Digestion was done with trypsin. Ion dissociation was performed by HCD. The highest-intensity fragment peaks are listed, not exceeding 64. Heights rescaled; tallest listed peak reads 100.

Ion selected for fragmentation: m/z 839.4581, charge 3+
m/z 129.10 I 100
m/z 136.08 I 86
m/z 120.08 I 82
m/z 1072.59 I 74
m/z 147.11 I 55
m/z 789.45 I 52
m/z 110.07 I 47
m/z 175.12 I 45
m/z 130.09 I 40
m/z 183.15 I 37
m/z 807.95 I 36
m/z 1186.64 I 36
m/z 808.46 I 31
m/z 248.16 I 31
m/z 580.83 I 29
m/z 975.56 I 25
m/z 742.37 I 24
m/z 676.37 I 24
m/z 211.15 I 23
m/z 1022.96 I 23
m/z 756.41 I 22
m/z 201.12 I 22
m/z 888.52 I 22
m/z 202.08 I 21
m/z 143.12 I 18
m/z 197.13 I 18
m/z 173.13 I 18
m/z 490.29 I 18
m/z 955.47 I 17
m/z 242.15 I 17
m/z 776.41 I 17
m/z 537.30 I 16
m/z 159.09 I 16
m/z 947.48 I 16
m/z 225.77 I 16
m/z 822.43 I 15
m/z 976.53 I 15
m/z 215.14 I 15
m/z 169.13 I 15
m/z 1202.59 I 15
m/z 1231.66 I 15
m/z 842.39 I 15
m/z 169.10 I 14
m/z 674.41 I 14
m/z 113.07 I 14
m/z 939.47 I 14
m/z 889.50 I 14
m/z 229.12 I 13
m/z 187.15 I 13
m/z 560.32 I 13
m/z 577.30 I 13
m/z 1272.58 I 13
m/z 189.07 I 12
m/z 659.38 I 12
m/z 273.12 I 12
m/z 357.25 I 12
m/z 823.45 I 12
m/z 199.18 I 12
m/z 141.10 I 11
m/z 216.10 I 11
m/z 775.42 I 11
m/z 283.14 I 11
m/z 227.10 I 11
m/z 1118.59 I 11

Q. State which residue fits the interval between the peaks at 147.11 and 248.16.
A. The observed gap, 101.05, agrees with the residue mass of threonine (T), 101.05.

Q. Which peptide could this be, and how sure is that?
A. YGKLDVIVSNAAVNPSVDAILETK (prob. 99%)

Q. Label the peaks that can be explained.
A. {"129.10": "y1-H2O", "130.09": "y1-NH3", "136.08": "immonium Y", "147.11": "y1", "242.15": "internal AAV", "248.16": "y2", "273.12": "internal SNA", "490.29": "y4", "577.30": "b5", "580.83": "b11++", "674.41": "y6", "676.37": "b6", "789.45": "b7", "888.52": "b8", "975.56": "b9", "1072.59": "y10", "1186.64": "y11", "1231.66": "b12"}

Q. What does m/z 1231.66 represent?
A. Ion: b12. m/z: 1231.66. Corresponds to the first 12 residues (YGKLDVIVSNAA), charge 1+.

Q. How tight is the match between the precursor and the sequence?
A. Calculated m/z: 839.4584; error: -0.4 ppm.

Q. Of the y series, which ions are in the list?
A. y1, y2, y4, y6, y10 and y11.